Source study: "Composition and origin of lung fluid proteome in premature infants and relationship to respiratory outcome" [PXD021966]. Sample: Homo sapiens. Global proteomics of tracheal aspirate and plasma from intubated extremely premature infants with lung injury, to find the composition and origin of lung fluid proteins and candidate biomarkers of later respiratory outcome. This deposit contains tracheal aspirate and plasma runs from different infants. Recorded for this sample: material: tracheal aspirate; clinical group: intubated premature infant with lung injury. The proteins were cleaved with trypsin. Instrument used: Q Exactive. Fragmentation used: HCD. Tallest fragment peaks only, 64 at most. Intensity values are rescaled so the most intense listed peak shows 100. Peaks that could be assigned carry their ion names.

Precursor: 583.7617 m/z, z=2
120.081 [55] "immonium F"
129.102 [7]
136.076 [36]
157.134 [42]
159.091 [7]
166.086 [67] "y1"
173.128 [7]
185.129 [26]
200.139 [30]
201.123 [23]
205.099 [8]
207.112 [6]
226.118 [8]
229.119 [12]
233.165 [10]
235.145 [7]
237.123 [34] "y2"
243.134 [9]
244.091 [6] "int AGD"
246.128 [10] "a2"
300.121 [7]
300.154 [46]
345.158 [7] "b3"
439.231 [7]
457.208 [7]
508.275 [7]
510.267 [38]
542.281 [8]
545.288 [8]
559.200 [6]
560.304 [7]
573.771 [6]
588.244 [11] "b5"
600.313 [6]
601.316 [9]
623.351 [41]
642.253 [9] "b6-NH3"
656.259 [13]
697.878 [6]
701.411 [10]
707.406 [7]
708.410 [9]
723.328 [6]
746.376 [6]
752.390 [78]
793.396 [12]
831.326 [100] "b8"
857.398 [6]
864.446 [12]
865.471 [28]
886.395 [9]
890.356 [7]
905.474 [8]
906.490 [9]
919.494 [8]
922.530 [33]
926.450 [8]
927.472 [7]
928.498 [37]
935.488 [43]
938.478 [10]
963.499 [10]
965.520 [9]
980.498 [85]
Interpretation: C(+57.02)LAENAGDVAF
How sure: 0.99
Formula: C49H75N13O18S
Intensity explained: 25%
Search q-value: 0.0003
Protein match: Lactotransferrin (LTF, P02788)
Location: 553-563
Peptide ends: one end was not made by the enzyme
Residues whose order the peaks leave open: C1-A3, E4-N5, A6-D8